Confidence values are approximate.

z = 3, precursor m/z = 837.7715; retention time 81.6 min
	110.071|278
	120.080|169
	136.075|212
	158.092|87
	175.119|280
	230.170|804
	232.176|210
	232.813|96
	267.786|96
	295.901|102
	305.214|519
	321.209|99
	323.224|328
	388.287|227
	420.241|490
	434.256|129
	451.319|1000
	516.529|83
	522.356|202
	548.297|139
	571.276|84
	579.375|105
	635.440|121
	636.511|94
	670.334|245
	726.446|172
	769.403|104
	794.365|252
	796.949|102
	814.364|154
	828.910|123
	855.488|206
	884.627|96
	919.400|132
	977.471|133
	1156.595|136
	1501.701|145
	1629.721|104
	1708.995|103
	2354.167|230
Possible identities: {"[TMTpro]-DQMDK[TMTpro]EWDEFQK[TMTpro]": 0.99}
PTMs: a TMTpro tag on the N-terminus, a TMTpro tag on K5 and a TMTpro tag on K12; Chemical formula: C93[13C]21H174N20[15N]6O34S; Monoisotopic mass: 2510.2933 Da; Share of listed intensity explained: 39%; Bonds covered: 8 of 11; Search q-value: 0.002; Measured neutral mass: 2510.293 Da; Order not shown by the fragments: M3-D4, K5-E6, W7-D8
Interpreted peaks: immonium F 120.080; tag ion 305.214; b1 420.241; y1 451.319; b2 548.297; y2 579.375; y3 726.446; b4 794.365; b8²⁺ 828.910; y4 855.488; y6 1156.595

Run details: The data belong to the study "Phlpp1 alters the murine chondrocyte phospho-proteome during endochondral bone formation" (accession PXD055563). The sample originates from Mus musculus. The study asks whether the phosphatases Phlpp1 and Phlpp2 regulate endochondral ossification and how their loss changes chondrocyte signaling. Chondrocytes from wild type, Phlpp1-/-, Phlpp2-/- and Phlpp1/2 double knockout mice were profiled by TMTpro-multiplexed total and phospho-proteomics, alongside transcriptomics. The sample: material: chondrocytes; extract: total protein (unenriched); fraction: 09. Digestion was done with trypsin. Analysis was carried out on Orbitrap Fusion Lumos.